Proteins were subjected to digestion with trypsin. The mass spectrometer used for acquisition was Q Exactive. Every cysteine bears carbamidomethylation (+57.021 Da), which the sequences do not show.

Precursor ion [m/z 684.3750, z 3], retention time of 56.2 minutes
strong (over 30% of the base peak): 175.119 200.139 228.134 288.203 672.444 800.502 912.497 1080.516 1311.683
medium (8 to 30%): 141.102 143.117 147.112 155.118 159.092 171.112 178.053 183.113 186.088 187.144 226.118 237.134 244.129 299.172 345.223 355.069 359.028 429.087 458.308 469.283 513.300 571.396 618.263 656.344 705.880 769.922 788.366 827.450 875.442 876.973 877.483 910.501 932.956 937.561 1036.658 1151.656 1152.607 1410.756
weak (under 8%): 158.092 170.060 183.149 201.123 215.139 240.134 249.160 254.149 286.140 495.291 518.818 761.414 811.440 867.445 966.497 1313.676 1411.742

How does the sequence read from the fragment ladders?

Taking the precursor at m/z 684.3750 with its charge of 3+, we get a neutral mass of 2050.103 Da.

The y ladder begins at 19.018 (water plus a proton) and is read from the C-terminus:
y1 175.119: +156.101 = R
y2 288.203: +113.084 = L/I
y3 345.223: +57.020 = G
y4 458.308: +113.085 = L/I
y5 571.396: +113.088 = L/I
y6 672.444: +101.048 = T
y7 800.502: +128.058 = Q
y8 937.561: +137.059 = H
y10 1151.656: +214.095 = possibly D + V (order not shown)
y11 1311.683: +160.027 = C(+57.02)
y12 1410.756: +99.073 = V
What remains between the final y ion and the whole peptide (MH+)? 640.35 = a gap of unknown composition

The b-ion series, read from the N-terminus, with a start of 1.007 (one proton):
b2 228.134: +227.127 = possibly A + R, or L/I + N, or Q + V (order not shown)
b3 299.172: +71.038 = A

The complement of y 1410.756 lies 342.19 from b 299.172: possibly R + W (order not shown)

From these steps alone: <gap 227.127>A<gap 342.19>VC<gap 214.095>HQTLLGLR. I and L are not distinguished.

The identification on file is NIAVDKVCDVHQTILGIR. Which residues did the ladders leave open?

NI weighs 227.127, for the gap of 227.127.
VDK weighs 342.190, for the gap of 342.19.
DV weighs 214.095, for the gap of 214.095.
Calculated mass 2050.099 Da; observed 2050.103 Da.

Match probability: 0.99
Peak identities:
- y1, 175.119
- y2, 288.203
- y3, 345.223
- y4, 458.308
- y5, 571.396
- y6, 672.444
- y7, 800.502
- y8, 937.561
- y8++, 469.283
- y9++, 518.818
- y10, 1151.656
- y11, 1311.683
- y11++, 656.344
- y12, 1410.756
- y12++, 705.880
- y13++, 769.922
- y14++, 827.450
- y15++, 876.973
- y16++, 912.497
- b2, 228.134
- b3, 299.172
- y1-NH3, 158.092
- y13-NH3++, 761.414
- a2, 200.139
- int. AV-CO, 143.117
- int. AV, 171.112
- int. TI-CO, 187.144
- int. TI, 215.139
- int. VH, 237.134
- int. DK, 244.129
- int. AVD, 286.140
- y15++ isotope, 877.483